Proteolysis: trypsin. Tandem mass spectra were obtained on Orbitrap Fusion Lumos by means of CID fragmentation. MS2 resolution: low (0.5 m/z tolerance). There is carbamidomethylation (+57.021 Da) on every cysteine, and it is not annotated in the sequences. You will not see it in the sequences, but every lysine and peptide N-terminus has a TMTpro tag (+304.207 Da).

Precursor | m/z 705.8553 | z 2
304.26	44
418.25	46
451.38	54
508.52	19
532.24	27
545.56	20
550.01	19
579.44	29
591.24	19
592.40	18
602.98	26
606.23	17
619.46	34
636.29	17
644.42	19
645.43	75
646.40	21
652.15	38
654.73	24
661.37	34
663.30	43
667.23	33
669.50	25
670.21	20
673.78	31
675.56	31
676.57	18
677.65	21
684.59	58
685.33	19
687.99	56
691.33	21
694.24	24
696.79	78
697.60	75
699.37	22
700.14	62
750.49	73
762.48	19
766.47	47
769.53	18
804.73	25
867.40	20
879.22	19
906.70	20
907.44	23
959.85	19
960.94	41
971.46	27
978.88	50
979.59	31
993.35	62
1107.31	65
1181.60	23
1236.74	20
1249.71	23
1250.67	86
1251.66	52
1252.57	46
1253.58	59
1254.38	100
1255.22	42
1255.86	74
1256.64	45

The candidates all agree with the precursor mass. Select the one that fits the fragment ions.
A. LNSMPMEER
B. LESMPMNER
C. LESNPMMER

A
Matched b and y fragment ions: 11 for A, 6 for B and 6 for C.

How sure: very high
Matched peaks:
304.26 y2
661.37 y5
879.22 y7
993.35 y8
418.25 b1
532.24 b2
619.46 b3
750.49 b4
1236.74 b8
591.24 a3
696.79 p-H2O++